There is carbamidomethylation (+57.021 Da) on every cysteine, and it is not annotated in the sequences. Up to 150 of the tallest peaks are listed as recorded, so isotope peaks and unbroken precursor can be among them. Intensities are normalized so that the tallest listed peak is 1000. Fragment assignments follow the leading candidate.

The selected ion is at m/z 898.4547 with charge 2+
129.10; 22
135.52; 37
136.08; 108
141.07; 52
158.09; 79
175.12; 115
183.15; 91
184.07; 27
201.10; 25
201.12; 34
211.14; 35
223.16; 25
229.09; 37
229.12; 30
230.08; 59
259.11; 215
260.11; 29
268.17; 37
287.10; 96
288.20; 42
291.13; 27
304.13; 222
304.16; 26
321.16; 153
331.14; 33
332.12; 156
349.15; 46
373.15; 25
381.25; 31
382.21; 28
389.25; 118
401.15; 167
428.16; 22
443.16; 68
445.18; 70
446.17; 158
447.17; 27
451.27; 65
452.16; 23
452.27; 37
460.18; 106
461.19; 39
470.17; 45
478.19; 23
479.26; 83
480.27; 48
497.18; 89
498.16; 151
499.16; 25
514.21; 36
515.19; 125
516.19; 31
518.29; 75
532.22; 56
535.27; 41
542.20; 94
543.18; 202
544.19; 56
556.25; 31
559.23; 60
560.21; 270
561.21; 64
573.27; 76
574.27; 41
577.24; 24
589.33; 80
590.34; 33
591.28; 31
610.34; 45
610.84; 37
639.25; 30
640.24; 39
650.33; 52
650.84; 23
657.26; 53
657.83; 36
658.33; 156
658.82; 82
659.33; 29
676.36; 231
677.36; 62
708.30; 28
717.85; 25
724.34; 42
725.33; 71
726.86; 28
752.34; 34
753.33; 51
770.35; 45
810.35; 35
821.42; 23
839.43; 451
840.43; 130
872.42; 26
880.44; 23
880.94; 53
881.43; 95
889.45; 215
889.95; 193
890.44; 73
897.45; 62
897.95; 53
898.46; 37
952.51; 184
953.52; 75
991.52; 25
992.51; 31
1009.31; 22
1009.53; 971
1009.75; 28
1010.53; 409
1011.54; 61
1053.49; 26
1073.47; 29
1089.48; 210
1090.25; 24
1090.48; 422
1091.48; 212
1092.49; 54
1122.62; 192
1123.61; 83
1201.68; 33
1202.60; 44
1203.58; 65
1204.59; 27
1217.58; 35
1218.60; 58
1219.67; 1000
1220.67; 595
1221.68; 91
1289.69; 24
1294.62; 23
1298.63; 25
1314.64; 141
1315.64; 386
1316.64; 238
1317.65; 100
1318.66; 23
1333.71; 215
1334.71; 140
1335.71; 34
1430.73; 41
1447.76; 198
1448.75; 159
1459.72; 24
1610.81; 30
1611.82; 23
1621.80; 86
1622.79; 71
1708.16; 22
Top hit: no peptide assigned
Measured neutral mass: 1794.895 Da

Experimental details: In terms of species, the sample is from Sus scrofa domesticus. Recorded for this sample: material: decellularized heart extracellular matrix hydrogel. Protease used: trypsin. Instrument: Q Exactive HF; fragmentation: HCD.